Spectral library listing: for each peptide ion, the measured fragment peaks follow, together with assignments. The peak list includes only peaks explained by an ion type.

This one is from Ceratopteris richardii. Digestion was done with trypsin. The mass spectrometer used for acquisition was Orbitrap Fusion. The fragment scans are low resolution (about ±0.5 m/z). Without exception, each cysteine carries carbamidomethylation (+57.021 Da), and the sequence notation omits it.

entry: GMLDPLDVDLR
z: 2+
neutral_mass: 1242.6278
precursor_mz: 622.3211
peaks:
  189.1 | 0.049 b2+
  288.1 | 0.088 y2+
  302.1 | 0.060 b3+
  403.3 | 0.099 y3+
  414.5 | 0.190 y7++
  417.2 | 0.263 b4+
  471.9 | 0.146 y8++
  502.2 | 0.095 y4+
  528.4 | 0.198 y9++
  613.2 | 0.277 precursor-H2O++
  742.4 | 0.108 b7+
  743.4 | 0.046 b7+ isotope
  827.4 | 1.000 y7+
  828.4 | 0.415 y7+ isotope
  841.3 | 0.114 b8+
  942.4 | 0.397 y8+
  943.4 | 0.174 y8+ isotope
  956.4 | 0.106 b9+
  1055.6 | 0.187 y9+
  1056.6 | 0.043 y9+ isotope
Chance of being right: 0.99